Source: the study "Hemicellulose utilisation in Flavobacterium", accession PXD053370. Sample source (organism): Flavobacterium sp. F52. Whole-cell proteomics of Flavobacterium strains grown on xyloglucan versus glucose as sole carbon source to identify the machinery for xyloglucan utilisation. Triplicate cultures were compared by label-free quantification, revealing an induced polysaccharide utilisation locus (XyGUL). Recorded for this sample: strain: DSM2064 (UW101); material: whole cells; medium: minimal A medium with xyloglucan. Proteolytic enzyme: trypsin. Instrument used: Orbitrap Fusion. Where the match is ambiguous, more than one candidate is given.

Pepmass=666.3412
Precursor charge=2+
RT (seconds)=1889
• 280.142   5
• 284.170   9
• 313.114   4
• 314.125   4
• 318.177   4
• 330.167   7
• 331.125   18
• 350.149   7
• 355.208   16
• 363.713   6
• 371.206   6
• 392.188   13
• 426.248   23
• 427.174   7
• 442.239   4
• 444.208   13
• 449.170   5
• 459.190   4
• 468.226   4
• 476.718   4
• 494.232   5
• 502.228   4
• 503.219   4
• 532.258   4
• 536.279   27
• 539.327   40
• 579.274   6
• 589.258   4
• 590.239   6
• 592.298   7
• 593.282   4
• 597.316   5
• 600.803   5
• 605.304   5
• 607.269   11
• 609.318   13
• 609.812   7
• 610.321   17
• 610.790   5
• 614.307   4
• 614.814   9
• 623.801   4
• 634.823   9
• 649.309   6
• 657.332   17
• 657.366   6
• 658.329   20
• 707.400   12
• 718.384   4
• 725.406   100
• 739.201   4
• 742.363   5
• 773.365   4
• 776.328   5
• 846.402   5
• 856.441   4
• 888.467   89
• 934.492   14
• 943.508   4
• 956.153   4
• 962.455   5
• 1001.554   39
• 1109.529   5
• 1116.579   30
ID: NTDLYWLAAHK
How sure: near certain
Other candidates: none
Modified residues: none
Chemical formula: C62H90N16O17
Precursor mass error: +0.6 ppm
Observed mass: 1330.668 Da
Marked peaks: 284.17 y(2); 355.21 y(3); 426.25 y(4); 539.33 y(5); 725.41 y(6); 888.47 y(7); 1001.55 y(8); 1116.58 y(9); 609.32 y(10)^2+; 331.13 b(3); 444.21 b(4); 607.27 b(5); 593.28 b(10)^2+; 600.80 y(10)-NH3^2+; 313.11 b(3)-H2O; 427.17 b(4)-NH3; 589.26 b(5)-H2O; 590.24 b(5)-NH3; 776.33 b(6)-NH3; 579.27 a(5); 657.33 precursor-H2O^2+; 330.17 TDL internal; 350.15 YW internal; 371.21 WLA internal